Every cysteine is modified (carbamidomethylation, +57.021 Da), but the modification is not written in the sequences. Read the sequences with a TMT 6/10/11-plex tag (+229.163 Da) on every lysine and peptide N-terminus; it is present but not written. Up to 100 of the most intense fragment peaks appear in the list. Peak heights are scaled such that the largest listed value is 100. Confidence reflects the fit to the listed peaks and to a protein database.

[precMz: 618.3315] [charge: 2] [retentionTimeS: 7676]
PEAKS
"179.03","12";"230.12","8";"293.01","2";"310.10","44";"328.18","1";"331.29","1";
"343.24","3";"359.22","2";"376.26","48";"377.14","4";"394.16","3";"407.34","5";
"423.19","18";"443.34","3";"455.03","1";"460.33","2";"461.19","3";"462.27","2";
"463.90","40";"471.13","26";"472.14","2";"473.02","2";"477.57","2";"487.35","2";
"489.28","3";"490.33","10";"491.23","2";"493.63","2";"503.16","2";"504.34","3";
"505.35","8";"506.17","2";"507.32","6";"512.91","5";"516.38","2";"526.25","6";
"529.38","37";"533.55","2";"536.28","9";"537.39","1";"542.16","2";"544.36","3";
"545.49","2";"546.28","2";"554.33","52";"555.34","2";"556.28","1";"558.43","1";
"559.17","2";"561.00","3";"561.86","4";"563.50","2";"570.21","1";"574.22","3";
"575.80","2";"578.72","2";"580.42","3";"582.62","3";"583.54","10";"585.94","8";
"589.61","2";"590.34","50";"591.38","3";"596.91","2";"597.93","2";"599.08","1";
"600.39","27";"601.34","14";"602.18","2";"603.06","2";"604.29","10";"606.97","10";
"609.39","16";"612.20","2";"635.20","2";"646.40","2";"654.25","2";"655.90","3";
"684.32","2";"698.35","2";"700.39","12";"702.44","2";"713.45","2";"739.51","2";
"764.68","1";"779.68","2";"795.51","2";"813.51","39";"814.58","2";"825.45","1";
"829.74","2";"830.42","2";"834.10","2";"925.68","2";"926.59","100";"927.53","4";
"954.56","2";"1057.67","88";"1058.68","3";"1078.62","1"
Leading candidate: ELEVLLMC (prob. 99%)
Elemental formula: C51[13C]4H95N10[15N]O16S2 | Cleavages seen: 5 of 7 | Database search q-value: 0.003 | Organism: Homo sapiens | Measured neutral mass: 1234.648 Da | Termini: one end was not made by the enzyme
Annotation: b6 = 926.59, b7 = 1057.67, y2 = 310.10, b5 = 813.51, y3 = 423.19, precursor-H2O(2+) = 609.39, b3 = 601.34, y1 = 179.03, b4 = 700.39, y4 = 536.28, b6 M+1 = 927.53, b7 M+1 = 1058.68, b5-H2O = 795.51, b3 M+1 = 602.18, b5 M+1 = 814.58, y4 M+1 = 537.39

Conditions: The sample under study is from Homo sapiens. Sample details: fraction: 2. The protein sample was treated with trypsin for digestion. The instrument in this experiment was Orbitrap Fusion Lumos; ions were fragmented by CID. Fragments were measured at unit resolution, so match them within 0.5 m/z.